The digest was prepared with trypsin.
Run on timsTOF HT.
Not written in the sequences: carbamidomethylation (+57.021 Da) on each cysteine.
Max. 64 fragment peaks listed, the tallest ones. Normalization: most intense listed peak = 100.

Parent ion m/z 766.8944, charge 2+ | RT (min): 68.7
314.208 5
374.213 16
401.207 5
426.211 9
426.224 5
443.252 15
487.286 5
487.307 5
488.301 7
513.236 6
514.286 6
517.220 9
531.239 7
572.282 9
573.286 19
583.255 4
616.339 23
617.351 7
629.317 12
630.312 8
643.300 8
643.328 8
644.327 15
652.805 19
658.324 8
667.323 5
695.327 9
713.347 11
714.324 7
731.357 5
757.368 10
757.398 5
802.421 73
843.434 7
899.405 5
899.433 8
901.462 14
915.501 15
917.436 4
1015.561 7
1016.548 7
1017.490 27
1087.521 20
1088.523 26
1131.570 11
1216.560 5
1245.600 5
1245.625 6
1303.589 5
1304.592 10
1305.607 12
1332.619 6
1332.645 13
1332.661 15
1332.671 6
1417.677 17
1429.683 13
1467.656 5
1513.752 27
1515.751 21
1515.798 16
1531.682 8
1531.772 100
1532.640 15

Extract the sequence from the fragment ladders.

The precursor is at m/z 766.8944, its charge is 2+, and its neutral mass is 1531.774 Da.

Series: y; read from: C-terminus; start: water plus a proton (19.018):
y? 374.213: +355.195 = an unread stretch
y? 487.307: +113.094 = L/I
y? 616.339: +129.032 = E
y? 802.421: +186.082 = W
y? 915.501: +113.080 = L/I
y? 1016.548: +101.047 = T
y? 1131.570: +115.022 = D
y? 1245.625: +114.055 = N
y? 1332.661: +87.036 = S
Subtract the last y ion from the whole peptide (MH+): 200.12 = a gap (could be L/I + S, or T + V, in either order)

b ladder, read from the N-terminal end, beginning with a proton (1.007):
b? 517.220: +516.213 = an unread stretch
b? 731.357: +214.137 = a gap (could be L/I + T, in either order)
b? 917.436: +186.079 = W

Together the steps give [200.12]SNDTLWEL[355.195], with each open stretch written as its mass. Read L as L or I.

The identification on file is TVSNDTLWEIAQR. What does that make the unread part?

TV accounts for the 200.12 gap (calc. 200.116).
AQR accounts for the 355.195 gap (calc. 355.197).
Calculated mass 1531.763 Da; observed 1531.774 Da.

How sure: 99%
Explained peaks: {"374.213": "y3", "487.307": "y4", "517.220": "b5", "616.339": "y5", "658.324": "y11-NH3 2+", "713.347": "b7-H2O", "714.324": "b7-NH3", "731.357": "b7", "802.421": "y6", "899.433": "b8-H2O", "915.501": "y7", "917.436": "b8", "1016.548": "y8", "1131.570": "y9", "1245.625": "y10", "1332.661": "y11"}